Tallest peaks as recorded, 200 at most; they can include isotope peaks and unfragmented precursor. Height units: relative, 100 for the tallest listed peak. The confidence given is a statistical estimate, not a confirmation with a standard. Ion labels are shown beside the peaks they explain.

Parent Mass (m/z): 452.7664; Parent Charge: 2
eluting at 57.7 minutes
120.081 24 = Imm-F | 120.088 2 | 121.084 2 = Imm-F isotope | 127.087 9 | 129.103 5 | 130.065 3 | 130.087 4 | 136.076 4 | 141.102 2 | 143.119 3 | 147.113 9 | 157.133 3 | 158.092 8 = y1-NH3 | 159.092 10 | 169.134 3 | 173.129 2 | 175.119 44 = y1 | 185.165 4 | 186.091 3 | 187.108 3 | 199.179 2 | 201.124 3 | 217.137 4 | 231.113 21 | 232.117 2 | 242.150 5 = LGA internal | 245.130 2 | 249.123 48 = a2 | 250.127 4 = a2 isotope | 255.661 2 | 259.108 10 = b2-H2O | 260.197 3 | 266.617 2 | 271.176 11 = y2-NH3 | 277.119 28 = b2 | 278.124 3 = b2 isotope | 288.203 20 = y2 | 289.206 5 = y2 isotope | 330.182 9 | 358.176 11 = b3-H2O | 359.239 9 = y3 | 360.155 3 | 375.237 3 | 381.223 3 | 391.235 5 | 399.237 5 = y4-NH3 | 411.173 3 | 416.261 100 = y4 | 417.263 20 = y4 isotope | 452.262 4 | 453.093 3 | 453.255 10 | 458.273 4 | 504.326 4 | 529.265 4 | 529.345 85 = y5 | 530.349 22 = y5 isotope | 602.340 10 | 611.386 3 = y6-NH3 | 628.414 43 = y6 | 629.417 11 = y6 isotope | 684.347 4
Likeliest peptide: EFVLGALR
Probability correct: 0.99
Chemical formula: C42H69N11O11
Calculated mass: 903.5178 Da
Precursor error: +0.5 ppm
Share of listed intensity explained: 74%
Cleavages seen: 6 of 7
Protein: Uncharacterized protein Rv2913c (Rv2913c, P9WJH9)
Observed mass: 903.518 Da
Residues whose order the peaks leave open: E1-F2

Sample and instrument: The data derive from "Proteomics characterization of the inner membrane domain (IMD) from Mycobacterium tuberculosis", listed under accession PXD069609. Organism: Mycobacterium tuberculosis TBR27. Experimental condition: material: inner membrane domain fraction; medium: Middlebrook 7H9 with OADC. Cleaved with trypsin. Note that the instrument was Q Exactive.